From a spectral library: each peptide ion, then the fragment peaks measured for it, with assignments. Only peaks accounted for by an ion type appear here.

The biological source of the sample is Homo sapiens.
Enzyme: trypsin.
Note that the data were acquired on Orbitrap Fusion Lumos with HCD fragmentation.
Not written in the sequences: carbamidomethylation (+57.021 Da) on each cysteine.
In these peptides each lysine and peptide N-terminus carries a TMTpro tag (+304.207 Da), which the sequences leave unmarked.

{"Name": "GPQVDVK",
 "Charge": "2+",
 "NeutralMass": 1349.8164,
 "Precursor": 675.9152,
 "ions": [[305.214, 32, "whole tag"], [334.241, 5, "a1"], [362.236, 50, "b1"], [440.213, 5, "int. PQVD"], [451.320, 70, "y1"], [495.301, 7, "y6++"], [550.388, 82, "y2"], [559.352, 7, "a3"], [587.347, 34, "b3"], [658.421, 19, "a4"], [665.415, 54, "y3"], [666.910, 14, "precursor-H2O++"], [667.403, 13, "precursor-NH3++"], [686.415, 39, "b4"], [764.483, 24, "y4"], [801.442, 100, "b5"], [872.515, 8, "a6"], [875.516, 3, "y5-NH3"], [892.543, 4, "y5"], [900.510, 48, "b6"], [971.589, 2, "y6-H2O"], [989.595, 50, "y6"]]}
Match probability: 99%

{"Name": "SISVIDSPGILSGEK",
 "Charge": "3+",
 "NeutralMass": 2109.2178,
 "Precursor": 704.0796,
 "ions": [[155.081, 21, "int. PG"], [201.123, 5, "int. IS"], [203.066, 3, "int. DS"], [229.118, 7, "int. ID"], [242.113, 11, "int. SPG"], [268.165, 19, "int. PGI"], [305.214, 8, "whole tag"], [328.187, 3, "int. VID"], [355.197, 4, "int. SPGI"], [357.140, 7, "int. DSPG"], [381.249, 5, "int. PGIL"], [392.246, 9, "b1"], [419.256, 3, "y5++"], [451.320, 51, "y1"], [468.281, 6, "int. PGILS"], [505.330, 16, "b2"], [543.826, 3, "y8-H2O++"], [552.832, 14, "y8++"], [562.351, 4, "y2-H2O"], [574.352, 10, "b3-H2O"], [580.362, 21, "y2"], [592.362, 28, "b3"], [619.371, 3, "y3-H2O"], [637.383, 71, "y3"], [663.435, 5, "a4"], [673.419, 15, "b4-H2O"], [691.430, 75, "b4"], [706.405, 7, "y4-H2O"], [724.415, 100, "y4"], [776.519, 3, "a5"], [804.514, 45, "b5"], [819.488, 6, "y5-H2O"], [837.498, 53, "y5"], [919.540, 60, "b6"], [988.561, 20, "b7-H2O"], [1006.572, 77, "b7"], [1104.656, 9, "y8"], [1142.635, 5, "b9-H2O"], [1160.645, 33, "b9"], [1273.729, 6, "b10"]]}
Match probability: 99%

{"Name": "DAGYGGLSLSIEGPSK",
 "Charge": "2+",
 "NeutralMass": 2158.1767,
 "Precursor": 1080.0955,
 "ions": [[201.122, 3, "int. LS"], [305.214, 13, "whole tag"], [420.240, 45, "b1"], [451.319, 36, "y1"], [463.283, 3, "a2"], [491.278, 14, "b2"], [538.350, 6, "y2"], [548.299, 16, "b3"], [635.403, 43, "y3"], [674.415, 3, "y4-H2O"], [683.367, 13, "a4"], [692.425, 100, "y4"], [711.363, 27, "b4"], [768.383, 15, "b5"], [803.456, 15, "y5-H2O"], [821.467, 53, "y5"], [825.405, 21, "b6"], [910.493, 13, "a7"], [934.551, 25, "y6"], [938.488, 38, "b7"], [997.522, 3, "a8"], [1003.569, 7, "y7-H2O"], [1007.510, 13, "b8-H2O"], [1021.582, 42, "y7"], [1025.520, 30, "b8"], [1071.088, 28, "precursor-H2O++"], [1110.606, 6, "a9"], [1120.594, 16, "b9-H2O"], [1134.666, 12, "y8"], [1138.603, 26, "b9"], [1203.689, 4, "y9-H2O"], [1207.625, 12, "b10-H2O"], [1221.699, 26, "y9"], [1225.636, 27, "b10"], [1310.723, 3, "a11"], [1320.709, 21, "b11-H2O"], [1334.789, 4, "y10"], [1338.717, 12, "b11"], [1391.809, 7, "y11"], [1439.770, 4, "a12"], [1448.825, 13, "y12"], [1467.760, 43, "b12"], [1524.782, 12, "b13"], [1611.880, 4, "y13"], [1650.889, 3, "y14-H2O"], [1668.908, 4, "y14"], [1708.875, 5, "b15"], [1739.944, 12, "y15"]]}
Match probability: 99%

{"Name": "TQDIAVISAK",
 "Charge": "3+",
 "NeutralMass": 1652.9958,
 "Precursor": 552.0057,
 "ions": [[143.118, 2, "int. AV-CO"], [171.112, 2, "int. AV"], [173.128, 2, "int. IS-CO"], [183.112, 2, "int. IS-H2O"], [185.164, 7, "int. VI-CO"], [201.123, 6, "int. IS"], [213.159, 4, "int. VI"], [244.092, 2, "int. QD"], [305.214, 7, "whole tag"], [361.740, 2, "y4++"], [451.319, 60, "y1"], [522.356, 43, "y2"], [534.320, 6, "b2"], [591.378, 4, "y3-H2O"], [609.388, 92, "y3"], [649.347, 71, "b3"], [704.462, 2, "y4-H2O"], [722.472, 35, "y4"], [762.431, 25, "b4"], [805.474, 2, "a5"], [821.540, 6, "y5"], [833.468, 100, "b5"], [892.578, 3, "y6"], [904.542, 2, "a6"], [932.536, 50, "b6"]]}
Match probability: 99%

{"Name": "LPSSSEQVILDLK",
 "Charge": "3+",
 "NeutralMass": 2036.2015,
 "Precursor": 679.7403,
 "ions": [[185.164, 3, "int. VI-CO"], [199.071, 9, "int. SE-H2O"], [199.180, 4, "int. IL-CO"], [200.139, 3, "int. QV-CO"], [213.159, 3, "int. VI"], [217.081, 7, "int. SE"], [227.175, 2, "int. IL"], [228.134, 3, "int. QV"], [229.118, 2, "int. LD"], [240.097, 9, "int. EQ-H2O"], [258.108, 9, "int. EQ"], [305.214, 8, "whole tag"], [327.130, 2, "int. SEQ-H2O"], [341.218, 2, "int. QVI"], [342.202, 5, "int. ILD"], [345.140, 7, "int. SEQ"], [390.303, 3, "a1"], [418.298, 67, "b1"], [432.172, 2, "int. SSEQ"], [451.319, 100, "y1"], [488.198, 4, "int. PSSSE"], [564.403, 46, "y2"], [584.372, 4, "b3-H2O"], [602.383, 16, "b3"], [616.257, 12, "int. PSSSEQ"], [661.420, 5, "y3-H2O"], [671.404, 10, "b4-H2O"], [689.415, 36, "b4"], [758.436, 19, "b5-H2O"], [774.504, 4, "y4-H2O"], [776.447, 27, "b5"], [792.514, 55, "y4"], [887.478, 3, "b6-H2O"], [905.489, 30, "b6"], [905.598, 25, "y5"], [1004.667, 4, "y6"], [1005.552, 3, "a7"], [1033.547, 44, "b7"], [1132.615, 21, "b8"], [1245.702, 3, "b9"]]}
Match probability: 99%